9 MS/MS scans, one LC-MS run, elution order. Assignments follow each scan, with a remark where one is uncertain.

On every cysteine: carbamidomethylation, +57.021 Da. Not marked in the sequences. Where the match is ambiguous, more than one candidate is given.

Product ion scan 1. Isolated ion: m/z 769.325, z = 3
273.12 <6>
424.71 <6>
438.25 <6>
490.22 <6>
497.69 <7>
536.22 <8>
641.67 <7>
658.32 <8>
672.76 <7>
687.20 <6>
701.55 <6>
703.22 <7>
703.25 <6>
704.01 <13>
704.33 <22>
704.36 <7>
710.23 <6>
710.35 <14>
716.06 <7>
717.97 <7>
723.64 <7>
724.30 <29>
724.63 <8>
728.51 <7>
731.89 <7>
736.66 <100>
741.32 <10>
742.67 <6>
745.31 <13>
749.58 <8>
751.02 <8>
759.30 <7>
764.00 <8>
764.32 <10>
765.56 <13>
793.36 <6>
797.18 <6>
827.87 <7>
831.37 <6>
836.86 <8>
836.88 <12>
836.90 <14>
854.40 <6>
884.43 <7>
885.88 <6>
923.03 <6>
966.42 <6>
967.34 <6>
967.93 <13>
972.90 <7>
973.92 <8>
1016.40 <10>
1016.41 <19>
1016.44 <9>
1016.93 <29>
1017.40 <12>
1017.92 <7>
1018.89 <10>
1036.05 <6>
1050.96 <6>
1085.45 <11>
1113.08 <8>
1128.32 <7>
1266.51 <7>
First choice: HHSSSSQSGSSIQRHS[Phospho]PS[Phospho]PR
Conf.: 55%
Runners-up: HHSSSS[Phospho]QSGSSIQRHSPS[Phospho]PR - 5%
Precursor neutral mass: 2304.953 Da
What each peak is for the leading candidate:
273.12 <6> [?]
424.71 <6> [?]
438.25 <6> [y4-H3PO4]
490.22 <6> [?]
497.69 <7> [?]
536.22 <8> [b5]
641.67 <7> [?]
658.32 <8> [?]
672.76 <7> [?]
687.20 <6> [?]
701.55 <6> [?]
703.22 <7> [y5]
703.25 <6> [?]
704.01 <13> [?]
704.33 <22> [?]
704.36 <7> [?]
710.23 <6> [?]
710.35 <14> [?]
716.06 <7> [?]
717.97 <7> [?]
723.64 <7> [y19+++]
724.30 <29> [?]
724.63 <8> [?]
728.51 <7> [?]
731.89 <7> [?]
736.66 <100> [p-H3PO4+++]
741.32 <10> [?]
742.67 <6> [?]
745.31 <13> [?]
749.58 <8> [?]
751.02 <8> [?]
759.30 <7> [?]
764.00 <8> [?]
764.32 <10> [?]
765.56 <13> [?]
793.36 <6> [b15-H2O++]
797.18 <6> [?]
827.87 <7> [?]
831.37 <6> [?]
836.86 <8> [?]
836.88 <12> [b16-H3PO4++]
836.90 <14> [?]
854.40 <6> [?]
884.43 <7> [?]
885.88 <6> [?]
923.03 <6> [?]
966.42 <6> [?]
967.34 <6> [?]
967.93 <13> [?]
972.90 <7> [y17++]
973.92 <8> [?]
1016.40 <10> [?]
1016.41 <19> [y18++]
1016.44 <9> [?]
1016.93 <29> [?]
1017.40 <12> [?]
1017.92 <7> [?]
1018.89 <10> [?]
1036.05 <6> [?]
1050.96 <6> [?]
1085.45 <11> [?]
1113.08 <8> [?]
1128.32 <7> [?]
1266.51 <7> [?]

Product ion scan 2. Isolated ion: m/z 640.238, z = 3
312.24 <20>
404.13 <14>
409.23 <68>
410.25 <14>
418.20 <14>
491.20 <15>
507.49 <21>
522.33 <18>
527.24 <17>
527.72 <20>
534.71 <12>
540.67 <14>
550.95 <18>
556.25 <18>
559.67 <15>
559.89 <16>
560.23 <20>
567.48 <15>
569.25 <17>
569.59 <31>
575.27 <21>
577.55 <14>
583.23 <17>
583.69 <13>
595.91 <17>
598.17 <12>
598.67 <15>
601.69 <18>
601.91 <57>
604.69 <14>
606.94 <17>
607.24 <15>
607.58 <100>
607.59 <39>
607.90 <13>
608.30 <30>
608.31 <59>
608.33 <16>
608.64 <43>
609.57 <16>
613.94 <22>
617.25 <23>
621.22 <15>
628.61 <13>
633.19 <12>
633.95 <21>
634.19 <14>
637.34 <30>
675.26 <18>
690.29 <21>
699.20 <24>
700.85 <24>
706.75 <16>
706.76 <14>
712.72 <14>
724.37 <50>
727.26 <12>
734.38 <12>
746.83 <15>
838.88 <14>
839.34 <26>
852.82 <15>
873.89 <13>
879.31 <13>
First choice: GSS[Phospho]DGRGS[Phospho]DSESDLPHR
Conf.: 25%
Runners-up: GS[Phospho]SDGRGS[Phospho]DSESDLPHR - 20%; GS[Phospho]S[Phospho]DGRGSDSESDLPHR - 15%; GSS[Phospho]DGRGSDS[Phospho]ESDLPHR - 15%
Precursor neutral mass: 1917.692 Da
What each peak is for the leading candidate:
312.24 <20> [?]
404.13 <14> [?]
409.23 <68> [y3]
410.25 <14> [?]
418.20 <14> [?]
491.20 <15> [?]
507.49 <21> [?]
522.33 <18> [?]
527.24 <17> [?]
527.72 <20> [?]
534.71 <12> [?]
540.67 <14> [?]
550.95 <18> [?]
556.25 <18> [?]
559.67 <15> [?]
559.89 <16> [?]
560.23 <20> [?]
567.48 <15> [?]
569.25 <17> [?]
569.59 <31> [?]
575.27 <21> [?]
577.55 <14> [?]
583.23 <17> [?]
583.69 <13> [?]
595.91 <17> [?]
598.17 <12> [b11++]
598.67 <15> [b11++ 13C]
601.69 <18> [?]
601.91 <57> [?]
604.69 <14> [?]
606.94 <17> [?]
607.24 <15> [?]
607.58 <100> [p-H3PO4+++]
607.59 <39> [?]
607.90 <13> [?]
608.30 <30> [?]
608.31 <59> [?]
608.33 <16> [?]
608.64 <43> [?]
609.57 <16> [?]
613.94 <22> [?]
617.25 <23> [?]
621.22 <15> [?]
628.61 <13> [?]
633.19 <12> [?]
633.95 <21> [?]
634.19 <14> [?]
637.34 <30> [y5]
675.26 <18> [?]
690.29 <21> [?]
699.20 <24> [b13++]
700.85 <24> [?]
706.75 <16> [b14-H3PO4++]
706.76 <14> [?]
712.72 <14> [?]
724.37 <50> [y6]
727.26 <12> [?]
734.38 <12> [?]
746.83 <15> [?]
838.88 <14> [?]
839.34 <26> [?]
852.82 <15> [?]
873.89 <13> [?]
879.31 <13> [y15-NH3++]

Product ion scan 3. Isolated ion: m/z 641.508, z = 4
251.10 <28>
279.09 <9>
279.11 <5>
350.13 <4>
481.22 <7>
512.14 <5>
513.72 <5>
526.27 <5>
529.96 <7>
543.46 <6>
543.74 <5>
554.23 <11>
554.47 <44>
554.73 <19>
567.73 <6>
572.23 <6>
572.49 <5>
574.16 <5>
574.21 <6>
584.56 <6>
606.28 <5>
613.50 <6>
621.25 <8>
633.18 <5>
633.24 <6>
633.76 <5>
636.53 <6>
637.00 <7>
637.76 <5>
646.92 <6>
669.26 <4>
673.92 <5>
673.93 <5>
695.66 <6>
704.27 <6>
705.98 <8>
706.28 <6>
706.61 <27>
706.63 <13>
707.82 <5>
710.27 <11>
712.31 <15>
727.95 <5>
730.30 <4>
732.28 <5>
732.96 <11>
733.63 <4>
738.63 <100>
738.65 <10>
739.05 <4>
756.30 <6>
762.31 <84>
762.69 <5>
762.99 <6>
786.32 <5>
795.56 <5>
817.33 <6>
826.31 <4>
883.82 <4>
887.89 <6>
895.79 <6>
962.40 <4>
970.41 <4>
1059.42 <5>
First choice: DYAPPPRDY[Phospho]TYRDY[Phospho]GHSSSR
Conf.: 20%
Runners-up: DYAPPPRDYTY[Phospho]RDY[Phospho]GHSSSR - 20%; DYAPPPRDY[Phospho]TY[Phospho]RDYGHSSSR - 10%
Precursor neutral mass: 2562.003 Da
What each peak is for the leading candidate:
251.10 <28> [a2]
279.09 <9> [b2]
279.11 <5> [?]
350.13 <4> [b3]
481.22 <7> [?]
512.14 <5> [?]
513.72 <5> [?]
526.27 <5> [?]
529.96 <7> [?]
543.46 <6> [?]
543.74 <5> [?]
554.23 <11> [y17++++]
554.47 <44> [?]
554.73 <19> [?]
567.73 <6> [?]
572.23 <6> [?]
572.49 <5> [?]
574.16 <5> [?]
574.21 <6> [?]
584.56 <6> [?]
606.28 <5> [?]
613.50 <6> [?]
621.25 <8> [?]
633.18 <5> [?]
633.24 <6> [?]
633.76 <5> [?]
636.53 <6> [?]
637.00 <7> [p-H2O++++]
637.76 <5> [?]
646.92 <6> [?]
669.26 <4> [?]
673.92 <5> [?]
673.93 <5> [y15+++]
695.66 <6> [?]
704.27 <6> [?]
705.98 <8> [?]
706.28 <6> [y16+++]
706.61 <27> [?]
706.63 <13> [?]
707.82 <5> [?]
710.27 <11> [b11++]
712.31 <15> [?]
727.95 <5> [?]
730.30 <4> [?]
732.28 <5> [?]
732.96 <11> [?]
733.63 <4> [?]
738.63 <100> [y17+++]
738.65 <10> [?]
739.05 <4> [?]
756.30 <6> [?]
762.31 <84> [y18+++]
762.69 <5> [?]
762.99 <6> [?]
786.32 <5> [?]
795.56 <5> [?]
817.33 <6> [?]
826.31 <4> [y12++]
883.82 <4> [y13++]
887.89 <6> [?]
895.79 <6> [?]
962.40 <4> [?]
970.41 <4> [?]
1059.42 <5> [?]

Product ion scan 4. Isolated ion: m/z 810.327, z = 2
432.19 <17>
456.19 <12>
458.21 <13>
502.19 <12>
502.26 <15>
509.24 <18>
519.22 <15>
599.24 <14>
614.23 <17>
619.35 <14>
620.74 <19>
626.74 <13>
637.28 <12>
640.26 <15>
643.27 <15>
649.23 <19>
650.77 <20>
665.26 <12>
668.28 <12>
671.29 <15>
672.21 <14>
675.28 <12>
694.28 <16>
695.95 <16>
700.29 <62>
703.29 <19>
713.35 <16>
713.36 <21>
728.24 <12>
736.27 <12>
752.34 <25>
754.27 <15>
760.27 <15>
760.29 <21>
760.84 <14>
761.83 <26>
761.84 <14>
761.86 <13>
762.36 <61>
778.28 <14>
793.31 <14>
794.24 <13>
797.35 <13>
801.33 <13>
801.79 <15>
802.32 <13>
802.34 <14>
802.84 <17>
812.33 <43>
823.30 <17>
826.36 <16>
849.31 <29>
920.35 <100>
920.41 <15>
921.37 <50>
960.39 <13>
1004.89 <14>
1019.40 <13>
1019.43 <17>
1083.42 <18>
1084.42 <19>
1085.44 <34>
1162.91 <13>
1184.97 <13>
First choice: GTSQYYPSY[Phospho]SGSSR
Conf.: 80%
Precursor neutral mass: 1618.639 Da
What each peak is:
432.19 <17> [?]
456.19 <12> [?]
458.21 <13> [?]
502.19 <12> [?]
502.26 <15> [?]
509.24 <18> [?]
519.22 <15> [b5-H2O]
599.24 <14> [?]
614.23 <17> [?]
619.35 <14> [?]
620.74 <19> [?]
626.74 <13> [?]
637.28 <12> [?]
640.26 <15> [?]
643.27 <15> [?]
649.23 <19> [?]
650.77 <20> [?]
665.26 <12> [?]
668.28 <12> [?]
671.29 <15> [?]
672.21 <14> [?]
675.28 <12> [?]
694.28 <16> [?]
695.95 <16> [?]
700.29 <62> [b6]
703.29 <19> [?]
713.35 <16> [?]
713.36 <21> [?]
728.24 <12> [?]
736.27 <12> [y6]
752.34 <25> [?]
754.27 <15> [?]
760.27 <15> [?]
760.29 <21> [?]
760.84 <14> [?]
761.83 <26> [?]
761.84 <14> [?]
761.86 <13> [?]
762.36 <61> [?]
778.28 <14> [?]
793.31 <14> [?]
794.24 <13> [?]
797.35 <13> [b7]
801.33 <13> [?]
801.79 <15> [?]
802.32 <13> [?]
802.34 <14> [?]
802.84 <17> [?]
812.33 <43> [?]
823.30 <17> [y7]
826.36 <16> [?]
849.31 <29> [?]
920.35 <100> [y8]
920.41 <15> [?]
921.37 <50> [?]
960.39 <13> [?]
1004.89 <14> [?]
1019.40 <13> [?]
1019.43 <17> [?]
1083.42 <18> [y9]
1084.42 <19> [y9 13C]
1085.44 <34> [?]
1162.91 <13> [?]
1184.97 <13> [?]

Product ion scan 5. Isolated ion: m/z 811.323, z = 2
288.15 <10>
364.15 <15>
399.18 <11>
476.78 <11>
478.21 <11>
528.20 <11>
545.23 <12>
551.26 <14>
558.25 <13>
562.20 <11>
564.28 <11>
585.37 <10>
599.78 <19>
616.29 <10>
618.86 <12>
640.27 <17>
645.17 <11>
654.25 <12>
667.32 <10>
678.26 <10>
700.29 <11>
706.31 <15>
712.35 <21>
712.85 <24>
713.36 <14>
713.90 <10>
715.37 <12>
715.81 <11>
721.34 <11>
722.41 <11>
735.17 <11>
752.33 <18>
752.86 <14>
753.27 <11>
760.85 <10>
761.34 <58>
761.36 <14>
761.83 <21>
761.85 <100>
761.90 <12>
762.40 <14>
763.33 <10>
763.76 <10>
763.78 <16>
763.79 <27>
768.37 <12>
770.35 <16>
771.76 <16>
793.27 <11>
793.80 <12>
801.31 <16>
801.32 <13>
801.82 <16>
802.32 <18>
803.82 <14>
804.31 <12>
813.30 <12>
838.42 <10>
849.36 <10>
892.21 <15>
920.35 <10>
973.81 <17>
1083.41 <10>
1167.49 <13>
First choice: ESAEADGLAESS[Phospho]YGR
Conf.: 35%
Runners-up: ESAEADGLAESSY[Phospho]GR - 15%; ESAEADGLAES[Phospho]SYGR - 10%
Precursor neutral mass: 1620.631 Da
What each peak is for the leading candidate:
288.15 <10> [?]
364.15 <15> [?]
399.18 <11> [?]
476.78 <11> [?]
478.21 <11> [?]
528.20 <11> [?]
545.23 <12> [?]
551.26 <14> [y5-H3PO4]
558.25 <13> [?]
562.20 <11> [y4]
564.28 <11> [?]
585.37 <10> [?]
599.78 <19> [?]
616.29 <10> [?]
618.86 <12> [?]
640.27 <17> [?]
645.17 <11> [?]
654.25 <12> [?]
667.32 <10> [?]
678.26 <10> [?]
700.29 <11> [?]
706.31 <15> [?]
712.35 <21> [?]
712.85 <24> [?]
713.36 <14> [?]
713.90 <10> [?]
715.37 <12> [?]
715.81 <11> [?]
721.34 <11> [?]
722.41 <11> [?]
735.17 <11> [?]
752.33 <18> [?]
752.86 <14> [?]
753.27 <11> [?]
760.85 <10> [?]
761.34 <58> [?]
761.36 <14> [?]
761.83 <21> [?]
761.85 <100> [?]
761.90 <12> [?]
762.40 <14> [?]
763.33 <10> [?]
763.76 <10> [?]
763.78 <16> [?]
763.79 <27> [?]
768.37 <12> [?]
770.35 <16> [?]
771.76 <16> [?]
793.27 <11> [?]
793.80 <12> [?]
801.31 <16> [?]
801.32 <13> [?]
801.82 <16> [?]
802.32 <18> [p-H2O++]
803.82 <14> [?]
804.31 <12> [?]
813.30 <12> [?]
838.42 <10> [?]
849.36 <10> [?]
892.21 <15> [?]
920.35 <10> [?]
973.81 <17> [?]
1083.41 <10> [?]
1167.49 <13> [?]

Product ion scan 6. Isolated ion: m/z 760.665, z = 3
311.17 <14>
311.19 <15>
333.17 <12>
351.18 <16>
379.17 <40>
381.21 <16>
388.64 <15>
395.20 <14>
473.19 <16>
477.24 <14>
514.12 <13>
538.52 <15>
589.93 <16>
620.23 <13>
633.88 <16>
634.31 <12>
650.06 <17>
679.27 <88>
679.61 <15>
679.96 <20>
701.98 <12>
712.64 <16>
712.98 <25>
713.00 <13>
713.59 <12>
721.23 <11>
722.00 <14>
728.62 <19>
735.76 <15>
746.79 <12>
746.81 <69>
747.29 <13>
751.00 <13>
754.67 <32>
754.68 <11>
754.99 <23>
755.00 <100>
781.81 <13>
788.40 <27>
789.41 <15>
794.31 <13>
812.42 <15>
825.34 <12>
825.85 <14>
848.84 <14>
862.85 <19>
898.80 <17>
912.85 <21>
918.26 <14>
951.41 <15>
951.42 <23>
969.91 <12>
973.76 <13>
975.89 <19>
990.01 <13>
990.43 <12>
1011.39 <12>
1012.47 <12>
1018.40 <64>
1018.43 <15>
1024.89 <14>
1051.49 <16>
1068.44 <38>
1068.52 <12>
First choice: GSPHPGVGVPTY[Phospho]Y[Phospho]NHPEALK
Conf.: 55%
Precursor neutral mass: 2278.973 Da
What each peak is:
311.17 <14> [?]
311.19 <15> [?]
333.17 <12> [?]
351.18 <16> [a4]
379.17 <40> [b4]
381.21 <16> [?]
388.64 <15> [?]
395.20 <14> [?]
473.19 <16> [?]
477.24 <14> [?]
514.12 <13> [?]
538.52 <15> [?]
589.93 <16> [?]
620.23 <13> [?]
633.88 <16> [?]
634.31 <12> [?]
650.06 <17> [?]
679.27 <88> [?]
679.61 <15> [?]
679.96 <20> [?]
701.98 <12> [?]
712.64 <16> [?]
712.98 <25> [?]
713.00 <13> [?]
713.59 <12> [?]
721.23 <11> [?]
722.00 <14> [?]
728.62 <19> [?]
735.76 <15> [?]
746.79 <12> [?]
746.81 <69> [y11++]
747.29 <13> [?]
751.00 <13> [?]
754.67 <32> [p-H2O+++]
754.68 <11> [?]
754.99 <23> [p-NH3+++]
755.00 <100> [?]
781.81 <13> [?]
788.40 <27> [b9]
789.41 <15> [?]
794.31 <13> [?]
812.42 <15> [?]
825.34 <12> [?]
825.85 <14> [?]
848.84 <14> [?]
862.85 <19> [?]
898.80 <17> [?]
912.85 <21> [?]
918.26 <14> [?]
951.41 <15> [?]
951.42 <23> [y16++]
969.91 <12> [?]
973.76 <13> [?]
975.89 <19> [?]
990.01 <13> [?]
990.43 <12> [?]
1011.39 <12> [?]
1012.47 <12> [?]
1018.40 <64> [?]
1018.43 <15> [?]
1024.89 <14> [?]
1051.49 <16> [?]
1068.44 <38> [?]
1068.52 <12> [?]

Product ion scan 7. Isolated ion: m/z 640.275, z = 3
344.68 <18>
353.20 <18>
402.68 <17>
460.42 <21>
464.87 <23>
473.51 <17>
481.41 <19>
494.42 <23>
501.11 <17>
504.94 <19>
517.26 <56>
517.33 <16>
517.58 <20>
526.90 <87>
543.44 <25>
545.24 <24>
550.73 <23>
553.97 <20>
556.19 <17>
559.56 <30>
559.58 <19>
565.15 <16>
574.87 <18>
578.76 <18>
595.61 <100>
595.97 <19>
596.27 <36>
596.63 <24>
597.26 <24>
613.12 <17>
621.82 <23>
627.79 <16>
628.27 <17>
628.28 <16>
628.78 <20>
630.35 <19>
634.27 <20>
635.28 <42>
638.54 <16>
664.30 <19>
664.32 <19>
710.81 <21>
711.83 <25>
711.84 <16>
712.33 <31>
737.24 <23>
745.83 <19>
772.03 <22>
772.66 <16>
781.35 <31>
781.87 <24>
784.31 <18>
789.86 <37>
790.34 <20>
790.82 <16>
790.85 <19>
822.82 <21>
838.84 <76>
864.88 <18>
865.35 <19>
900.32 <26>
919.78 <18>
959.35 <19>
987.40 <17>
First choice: EISS[Phospho]PARPCSFEEAMK
Conf.: 45%
Runners-up: EIS[Phospho]SPARPCSFEEAMK - 15%
Precursor neutral mass: 1917.803 Da
What each peak is for the leading candidate:
344.68 <18> [?]
353.20 <18> [?]
402.68 <17> [?]
460.42 <21> [?]
464.87 <23> [?]
473.51 <17> [?]
481.41 <19> [?]
494.42 <23> [?]
501.11 <17> [?]
504.94 <19> [?]
517.26 <56> [?]
517.33 <16> [?]
517.58 <20> [?]
526.90 <87> [?]
543.44 <25> [?]
545.24 <24> [?]
550.73 <23> [?]
553.97 <20> [?]
556.19 <17> [?]
559.56 <30> [?]
559.58 <19> [?]
565.15 <16> [?]
574.87 <18> [?]
578.76 <18> [?]
595.61 <100> [?]
595.97 <19> [?]
596.27 <36> [?]
596.63 <24> [?]
597.26 <24> [y15+++]
613.12 <17> [?]
621.82 <23> [?]
627.79 <16> [y10++]
628.27 <17> [?]
628.28 <16> [?]
628.78 <20> [?]
630.35 <19> [?]
634.27 <20> [p-H2O+++]
635.28 <42> [?]
638.54 <16> [?]
664.30 <19> [?]
664.32 <19> [?]
710.81 <21> [?]
711.83 <25> [y12++]
711.84 <16> [?]
712.33 <31> [y12++ 13C]
737.24 <23> [?]
745.83 <19> [?]
772.03 <22> [?]
772.66 <16> [?]
781.35 <31> [?]
781.87 <24> [?]
784.31 <18> [?]
789.86 <37> [y14-H3PO4++]
790.34 <20> [?]
790.82 <16> [?]
790.85 <19> [?]
822.82 <21> [?]
838.84 <76> [y14++]
864.88 <18> [?]
865.35 <19> [?]
900.32 <26> [?]
919.78 <18> [?]
959.35 <19> [?]
987.40 <17> [?]

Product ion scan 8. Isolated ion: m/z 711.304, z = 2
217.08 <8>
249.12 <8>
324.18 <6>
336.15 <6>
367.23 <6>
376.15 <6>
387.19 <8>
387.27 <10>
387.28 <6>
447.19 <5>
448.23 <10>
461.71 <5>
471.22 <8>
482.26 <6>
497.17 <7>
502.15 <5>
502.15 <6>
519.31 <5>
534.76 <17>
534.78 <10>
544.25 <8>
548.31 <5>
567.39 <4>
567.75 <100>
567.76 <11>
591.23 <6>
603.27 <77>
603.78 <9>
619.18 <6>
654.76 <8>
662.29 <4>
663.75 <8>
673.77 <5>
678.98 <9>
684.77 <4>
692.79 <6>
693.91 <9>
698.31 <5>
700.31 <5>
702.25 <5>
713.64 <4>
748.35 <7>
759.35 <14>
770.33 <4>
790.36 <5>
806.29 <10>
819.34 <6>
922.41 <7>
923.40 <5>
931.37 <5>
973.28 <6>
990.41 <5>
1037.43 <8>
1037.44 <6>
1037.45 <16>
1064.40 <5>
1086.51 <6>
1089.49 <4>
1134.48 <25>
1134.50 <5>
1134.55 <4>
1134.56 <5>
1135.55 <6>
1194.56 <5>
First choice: SEAPDYY[Phospho]EVIR
Conf.: 98%
Modifications: phosphorylation on Y7
Monoisotopic mass: 1420.5912 Da
Precursor neutral mass: 1420.593 Da
What each peak is:
217.08 <8> [?]
249.12 <8> [?]
324.18 <6> [?]
336.15 <6> [?]
367.23 <6> [?]
376.15 <6> [int. PDY]
387.19 <8> [?]
387.27 <10> [y3]
387.28 <6> [?]
447.19 <5> [int. APDY]
448.23 <10> [?]
461.71 <5> [y6++]
471.22 <8> [?]
482.26 <6> [?]
497.17 <7> [?]
502.15 <5> [?]
502.15 <6> [?]
519.31 <5> [?]
534.76 <17> [?]
534.78 <10> [?]
544.25 <8> [?]
548.31 <5> [?]
567.39 <4> [?]
567.75 <100> [y8++]
567.76 <11> [?]
591.23 <6> [?]
603.27 <77> [y9++]
603.78 <9> [?]
619.18 <6> [int. PDYY[Phospho]]
654.76 <8> [?]
662.29 <4> [?]
663.75 <8> [?]
673.77 <5> [?]
678.98 <9> [?]
684.77 <4> [?]
692.79 <6> [?]
693.91 <9> [?]
698.31 <5> [?]
700.31 <5> [?]
702.25 <5> [?]
713.64 <4> [?]
748.35 <7> [?]
759.35 <14> [y5]
770.33 <4> [?]
790.36 <5> [?]
806.29 <10> [?]
819.34 <6> [?]
922.41 <7> [y6]
923.40 <5> [?]
931.37 <5> [?]
973.28 <6> [?]
990.41 <5> [?]
1037.43 <8> [?]
1037.44 <6> [y7]
1037.45 <16> [?]
1064.40 <5> [?]
1086.51 <6> [?]
1089.49 <4> [?]
1134.48 <25> [y8]
1134.50 <5> [?]
1134.55 <4> [?]
1134.56 <5> [?]
1135.55 <6> [?]
1194.56 <5> [?]

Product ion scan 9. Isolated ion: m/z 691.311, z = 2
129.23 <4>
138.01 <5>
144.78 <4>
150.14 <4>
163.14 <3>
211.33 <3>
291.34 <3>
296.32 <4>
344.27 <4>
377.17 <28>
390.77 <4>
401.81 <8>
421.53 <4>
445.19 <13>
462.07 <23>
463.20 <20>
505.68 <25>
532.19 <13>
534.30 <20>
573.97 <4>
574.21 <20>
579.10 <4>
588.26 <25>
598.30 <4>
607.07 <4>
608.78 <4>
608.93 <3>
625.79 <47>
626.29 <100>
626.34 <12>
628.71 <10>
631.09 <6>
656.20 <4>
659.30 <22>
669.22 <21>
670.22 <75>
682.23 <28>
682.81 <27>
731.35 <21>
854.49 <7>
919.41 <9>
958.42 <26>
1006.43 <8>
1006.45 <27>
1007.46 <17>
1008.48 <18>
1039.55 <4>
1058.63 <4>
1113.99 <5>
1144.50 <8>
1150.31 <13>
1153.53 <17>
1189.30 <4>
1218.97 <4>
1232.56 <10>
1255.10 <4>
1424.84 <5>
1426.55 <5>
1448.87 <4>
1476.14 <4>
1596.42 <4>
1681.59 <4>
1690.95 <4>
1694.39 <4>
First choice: MPFSVY[Phospho]STLEK
Conf.: 90%
Modifications: phosphorylation on Y6
Monoisotopic mass: 1380.6037 Da
Precursor neutral mass: 1380.607 Da
What each peak is:
129.23 <4> [?]
138.01 <5> [?]
144.78 <4> [?]
150.14 <4> [?]
163.14 <3> [?]
211.33 <3> [?]
291.34 <3> [?]
296.32 <4> [?]
344.27 <4> [?]
377.17 <28> [?]
390.77 <4> [?]
401.81 <8> [?]
421.53 <4> [?]
445.19 <13> [b4-H2O]
462.07 <23> [?]
463.20 <20> [b4]
505.68 <25> [?]
532.19 <13> [?]
534.30 <20> [?]
573.97 <4> [?]
574.21 <20> [?]
579.10 <4> [?]
588.26 <25> [?]
598.30 <4> [?]
607.07 <4> [?]
608.78 <4> [?]
608.93 <3> [?]
625.79 <47> [y10++]
626.29 <100> [?]
626.34 <12> [?]
628.71 <10> [?]
631.09 <6> [?]
656.20 <4> [?]
659.30 <22> [?]
669.22 <21> [?]
670.22 <75> [?]
682.23 <28> [?]
682.81 <27> [p-NH3++]
731.35 <21> [?]
854.49 <7> [?]
919.41 <9> [y7]
958.42 <26> [?]
1006.43 <8> [?]
1006.45 <27> [y8]
1007.46 <17> [?]
1008.48 <18> [?]
1039.55 <4> [?]
1058.63 <4> [?]
1113.99 <5> [?]
1144.50 <8> [?]
1150.31 <13> [?]
1153.53 <17> [y9]
1189.30 <4> [?]
1218.97 <4> [?]
1232.56 <10> [y10-H2O]
1255.10 <4> [?]
1424.84 <5> [?]
1426.55 <5> [?]
1448.87 <4> [?]
1476.14 <4> [?]
1596.42 <4> [?]
1681.59 <4> [?]
1690.95 <4> [?]
1694.39 <4> [?]

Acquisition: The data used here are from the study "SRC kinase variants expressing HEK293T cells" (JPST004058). Species: Homo sapiens. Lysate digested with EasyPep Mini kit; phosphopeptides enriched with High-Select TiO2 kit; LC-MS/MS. Sample details: strain: HEK293T; material: cell lysate; extract: TiO2 phosphopeptide enrichment. Protease: trypsin.